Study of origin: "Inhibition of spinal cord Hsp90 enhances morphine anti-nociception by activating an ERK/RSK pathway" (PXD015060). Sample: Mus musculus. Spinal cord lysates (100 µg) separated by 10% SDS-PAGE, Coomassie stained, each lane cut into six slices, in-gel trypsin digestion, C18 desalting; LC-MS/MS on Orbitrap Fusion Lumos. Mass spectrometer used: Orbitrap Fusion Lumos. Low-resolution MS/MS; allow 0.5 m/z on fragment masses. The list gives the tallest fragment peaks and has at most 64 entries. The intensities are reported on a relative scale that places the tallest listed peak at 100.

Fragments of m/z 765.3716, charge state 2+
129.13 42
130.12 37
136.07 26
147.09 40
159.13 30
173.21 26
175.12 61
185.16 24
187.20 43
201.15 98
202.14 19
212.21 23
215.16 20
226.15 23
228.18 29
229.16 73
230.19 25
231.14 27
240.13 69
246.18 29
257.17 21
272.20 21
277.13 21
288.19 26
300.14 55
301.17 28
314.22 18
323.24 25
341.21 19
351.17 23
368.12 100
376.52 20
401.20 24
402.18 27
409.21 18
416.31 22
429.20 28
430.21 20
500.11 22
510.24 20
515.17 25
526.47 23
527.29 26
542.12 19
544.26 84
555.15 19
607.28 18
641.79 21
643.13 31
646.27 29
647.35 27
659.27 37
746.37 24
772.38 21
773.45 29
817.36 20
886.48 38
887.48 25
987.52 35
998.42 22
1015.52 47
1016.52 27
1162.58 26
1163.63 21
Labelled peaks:
- 175.12: y1
- 212.21: a2
- 240.13: b2
- 288.19: y2
- 351.17: b3-NH3
- 368.12: b3
- 416.31: y3
- 515.17: b4
- 527.29: y4-NH3
- 544.26: y4
- 659.27: y5
- 772.38: y6
- 886.48: y7
- 887.48: y7 M+1
- 1015.52: y8
- 1016.52: y8 M+1
- 1162.58: y9
- 1163.63: y9 M+1
Proposed peptides:
- (-17.03)-QQQFENLDQQLR [99%]
Explained intensity: 35%
Cleavages seen: 10 of 11
Species: Mus musculus
Neutral mass: 1528.729 Da